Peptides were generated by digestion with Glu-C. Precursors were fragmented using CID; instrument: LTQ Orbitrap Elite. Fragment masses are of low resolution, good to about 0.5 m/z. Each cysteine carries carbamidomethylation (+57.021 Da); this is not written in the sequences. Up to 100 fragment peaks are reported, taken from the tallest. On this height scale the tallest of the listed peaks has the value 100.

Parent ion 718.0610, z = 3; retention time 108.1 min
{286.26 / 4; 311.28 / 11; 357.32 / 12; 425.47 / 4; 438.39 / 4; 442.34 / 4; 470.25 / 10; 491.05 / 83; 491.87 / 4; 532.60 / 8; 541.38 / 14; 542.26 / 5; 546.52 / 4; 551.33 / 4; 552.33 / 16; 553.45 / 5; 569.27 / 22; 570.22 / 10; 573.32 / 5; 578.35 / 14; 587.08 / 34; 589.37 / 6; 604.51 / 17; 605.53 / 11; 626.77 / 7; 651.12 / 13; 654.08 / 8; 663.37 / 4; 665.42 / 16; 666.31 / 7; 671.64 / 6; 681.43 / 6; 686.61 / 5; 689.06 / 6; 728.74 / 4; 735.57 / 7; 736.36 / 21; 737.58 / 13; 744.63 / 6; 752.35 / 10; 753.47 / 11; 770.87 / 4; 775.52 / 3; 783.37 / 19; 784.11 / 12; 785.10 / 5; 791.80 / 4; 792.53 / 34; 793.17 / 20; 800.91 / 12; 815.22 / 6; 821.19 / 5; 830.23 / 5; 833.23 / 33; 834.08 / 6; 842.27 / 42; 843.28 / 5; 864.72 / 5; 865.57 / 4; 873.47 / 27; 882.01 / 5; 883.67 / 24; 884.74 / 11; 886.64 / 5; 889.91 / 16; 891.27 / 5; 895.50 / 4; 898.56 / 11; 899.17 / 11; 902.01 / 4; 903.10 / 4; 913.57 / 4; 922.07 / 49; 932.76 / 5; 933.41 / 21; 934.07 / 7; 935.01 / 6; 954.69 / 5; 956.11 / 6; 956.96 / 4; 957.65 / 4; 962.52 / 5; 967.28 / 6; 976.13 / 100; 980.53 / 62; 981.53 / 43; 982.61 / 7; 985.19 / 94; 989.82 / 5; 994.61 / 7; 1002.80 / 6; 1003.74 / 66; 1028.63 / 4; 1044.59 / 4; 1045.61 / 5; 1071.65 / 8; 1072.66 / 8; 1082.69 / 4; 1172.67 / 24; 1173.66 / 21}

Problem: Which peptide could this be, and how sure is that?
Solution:
1. ALGDLVKPYNTPFALKIYE - 99%

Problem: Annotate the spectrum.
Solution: y2 (311.28), b4 (357.32), b5 (470.25), y8++ (491.05), y9++ or a6 (541.38), b6-H2O (551.33), y4 (552.33), y4 iso1 (553.45), b6 (569.27), b6 iso1 (570.22), b11++ (587.08), y5 (665.42), y5 iso1 (666.31), y6 (736.36), y13++ (792.53), b15++ (800.91), y14++ (842.27), y15++ (898.56), y16++ (956.11), b9 (957.65), y8-H2O (962.52), y8 (980.53), y8 iso1 (981.53), b10 (1071.65), b11 (1172.67), b11 iso1 (1173.66)